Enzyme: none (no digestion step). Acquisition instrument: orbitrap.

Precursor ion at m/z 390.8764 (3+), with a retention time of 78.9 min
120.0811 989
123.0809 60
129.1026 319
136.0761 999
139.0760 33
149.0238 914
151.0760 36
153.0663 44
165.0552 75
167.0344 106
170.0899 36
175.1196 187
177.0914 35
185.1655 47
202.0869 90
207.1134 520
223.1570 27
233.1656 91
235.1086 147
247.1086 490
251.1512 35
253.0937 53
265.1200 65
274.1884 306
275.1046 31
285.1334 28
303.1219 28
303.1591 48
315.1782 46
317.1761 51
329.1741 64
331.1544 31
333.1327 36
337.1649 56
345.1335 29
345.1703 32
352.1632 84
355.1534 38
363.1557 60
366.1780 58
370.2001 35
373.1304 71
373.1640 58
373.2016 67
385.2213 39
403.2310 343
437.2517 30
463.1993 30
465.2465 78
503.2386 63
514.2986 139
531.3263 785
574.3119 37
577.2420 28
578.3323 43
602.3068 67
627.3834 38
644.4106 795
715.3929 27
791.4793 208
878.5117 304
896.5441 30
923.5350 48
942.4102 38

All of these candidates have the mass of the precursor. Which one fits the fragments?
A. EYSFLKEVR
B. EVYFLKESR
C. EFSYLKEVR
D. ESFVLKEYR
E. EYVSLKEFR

A

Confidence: very high
Interpreted peaks:
120.0811,imm(F)
136.0761,imm(Y)
175.1196,y1
207.1134,int(SF-CO)
235.1086,int(SF)
265.1200,a2
274.1884,y2
275.1046,b2-H2O
385.2213,y3-H2O
403.2310,y3
514.2986,y4-NH3
531.3263,y4
627.3834,y5-NH3
644.4106,y5
791.4793,y6
878.5117,y7